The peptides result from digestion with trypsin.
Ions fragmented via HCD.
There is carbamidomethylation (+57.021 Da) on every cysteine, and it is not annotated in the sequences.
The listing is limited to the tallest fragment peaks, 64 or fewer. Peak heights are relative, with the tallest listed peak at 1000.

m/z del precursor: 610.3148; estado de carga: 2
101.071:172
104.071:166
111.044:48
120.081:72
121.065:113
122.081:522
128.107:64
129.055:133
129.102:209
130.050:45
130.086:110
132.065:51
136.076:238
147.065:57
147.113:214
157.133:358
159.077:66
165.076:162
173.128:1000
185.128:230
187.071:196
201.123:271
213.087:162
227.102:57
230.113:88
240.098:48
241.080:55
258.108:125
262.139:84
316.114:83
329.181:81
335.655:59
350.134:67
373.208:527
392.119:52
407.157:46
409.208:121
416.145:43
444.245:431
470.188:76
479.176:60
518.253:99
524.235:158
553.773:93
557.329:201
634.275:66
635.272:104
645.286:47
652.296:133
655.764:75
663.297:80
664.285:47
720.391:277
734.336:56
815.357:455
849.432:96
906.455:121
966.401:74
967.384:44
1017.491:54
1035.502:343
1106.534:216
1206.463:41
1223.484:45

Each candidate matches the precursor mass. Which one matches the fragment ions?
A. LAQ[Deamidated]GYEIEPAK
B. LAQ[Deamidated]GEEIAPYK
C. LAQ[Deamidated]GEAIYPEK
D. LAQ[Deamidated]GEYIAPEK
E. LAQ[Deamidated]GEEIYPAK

D

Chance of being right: 99%
Identified fragments: {"147.113": "y1+", "373.208": "y3+", "444.245": "y4+", "557.329": "y5+", "720.391": "y6+", "849.432": "y7+", "906.455": "y8+", "1035.502": "y9+", "518.253": "y9++", "1106.534": "y10+", "553.773": "y10++", "185.128": "b2+", "663.297": "b6+", "129.102": "y1-H2O+", "130.086": "y1-NH3+", "1017.491": "y9-H2O+", "645.286": "b6-H2O+", "157.133": "a2+", "258.108": "AQ[Deamidated]G internal", "316.114": "Q[Deamidated]GE internal", "350.134": "GEY internal", "479.176": "Q[Deamidated]GEY internal", "136.076": "imm Y"}